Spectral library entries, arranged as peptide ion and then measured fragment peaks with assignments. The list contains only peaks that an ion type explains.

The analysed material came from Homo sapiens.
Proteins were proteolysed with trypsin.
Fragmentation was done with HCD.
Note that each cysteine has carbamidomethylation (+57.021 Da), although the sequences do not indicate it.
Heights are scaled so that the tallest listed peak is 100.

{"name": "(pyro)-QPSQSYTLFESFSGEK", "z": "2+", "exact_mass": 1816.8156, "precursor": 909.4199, "x": [120.081, 147.113, 209.092, 216.098, 313.150, 333.178, 420.210, 424.184, 493.202, 511.216, 654.311, 757.320, 783.352, 870.400, 930.421, 1043.505, 1144.547, 1307.615, 1394.656], "intensity": [6, 10, 10, 54, 37, 33, 39, 46, 51, 44, 42, 44, 51, 15, 95, 47, 100, 44, 44], "ann": ["F immonium", "y1", "b2", "int(SQ)", "int(PSQ)", "y3", "y4", "b4", "b5-H2O", "b5", "y6", "b7-H2O", "y7", "b8-H2O", "y8", "y9", "y10", "y11", "y12"]}
Match confidence: 99%